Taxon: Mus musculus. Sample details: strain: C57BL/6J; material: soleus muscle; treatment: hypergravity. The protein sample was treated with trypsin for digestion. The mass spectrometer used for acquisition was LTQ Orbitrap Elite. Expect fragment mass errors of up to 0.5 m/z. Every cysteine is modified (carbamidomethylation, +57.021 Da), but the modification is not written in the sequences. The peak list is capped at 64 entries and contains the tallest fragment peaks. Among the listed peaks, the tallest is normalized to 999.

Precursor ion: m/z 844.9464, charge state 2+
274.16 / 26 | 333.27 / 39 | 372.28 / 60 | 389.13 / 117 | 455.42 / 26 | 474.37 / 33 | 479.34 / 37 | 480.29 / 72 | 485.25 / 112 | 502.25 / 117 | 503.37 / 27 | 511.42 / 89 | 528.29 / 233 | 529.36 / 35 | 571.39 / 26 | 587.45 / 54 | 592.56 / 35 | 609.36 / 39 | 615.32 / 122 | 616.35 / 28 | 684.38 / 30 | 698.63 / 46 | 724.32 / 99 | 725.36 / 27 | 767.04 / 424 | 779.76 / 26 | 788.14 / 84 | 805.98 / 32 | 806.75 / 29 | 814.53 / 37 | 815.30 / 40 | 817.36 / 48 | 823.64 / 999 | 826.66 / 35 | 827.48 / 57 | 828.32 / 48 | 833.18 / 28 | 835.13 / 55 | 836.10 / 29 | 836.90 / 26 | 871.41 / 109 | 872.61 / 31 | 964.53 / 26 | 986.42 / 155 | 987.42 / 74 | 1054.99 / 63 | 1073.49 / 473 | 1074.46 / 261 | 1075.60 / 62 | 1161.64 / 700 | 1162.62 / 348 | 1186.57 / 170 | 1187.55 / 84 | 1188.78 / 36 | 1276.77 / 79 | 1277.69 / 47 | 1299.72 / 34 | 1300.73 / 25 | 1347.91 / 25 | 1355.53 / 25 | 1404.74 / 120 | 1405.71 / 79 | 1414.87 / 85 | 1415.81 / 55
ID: (carb)-LKGADPEETILNAFK
Confidence in the match: 0.90
PTMs: carbamylation on the N-terminus
Elemental formula: C75H121N19O25
Error: +0.1 ppm
Explained intensity: 33%
Order not fixed by the main ion series: G3-A4, P6-I10, N12-K15
Peak labels:
274.16 / 26 none | 333.27 / 39 none | 372.28 / 60 none | 389.13 / 117 none | 455.42 / 26 none | 474.37 / 33 none | 479.34 / 37 y4 | 480.29 / 72 none | 485.25 / 112 none | 502.25 / 117 none | 503.37 / 27 none | 511.42 / 89 b5-NH3 | 528.29 / 233 b5 | 529.36 / 35 b5 M+1 | 571.39 / 26 none | 587.45 / 54 none | 592.56 / 35 y5 | 609.36 / 39 none | 615.32 / 122 none | 616.35 / 28 none | 684.38 / 30 none | 698.63 / 46 none | 724.32 / 99 none | 725.36 / 27 none | 767.04 / 424 y14²⁺ | 779.76 / 26 none | 788.14 / 84 none | 805.98 / 32 none | 806.75 / 29 none | 814.53 / 37 none | 815.30 / 40 none | 817.36 / 48 none | 823.64 / 999 none | 826.66 / 35 none | 827.48 / 57 none | 828.32 / 48 none | 833.18 / 28 none | 835.13 / 55 none | 836.10 / 29 none | 836.90 / 26 none | 871.41 / 109 none | 872.61 / 31 none | 964.53 / 26 none | 986.42 / 155 none | 987.42 / 74 none | 1054.99 / 63 none | 1073.49 / 473 none | 1074.46 / 261 none | 1075.60 / 62 none | 1161.64 / 700 y10 | 1162.62 / 348 y10 M+1 | 1186.57 / 170 none | 1187.55 / 84 none | 1188.78 / 36 none | 1276.77 / 79 y11 | 1277.69 / 47 y11 M+1 | 1299.72 / 34 none | 1300.73 / 25 none | 1347.91 / 25 none | 1355.53 / 25 none | 1404.74 / 120 y13 | 1405.71 / 79 y13 M+1 | 1414.87 / 85 none | 1415.81 / 55 none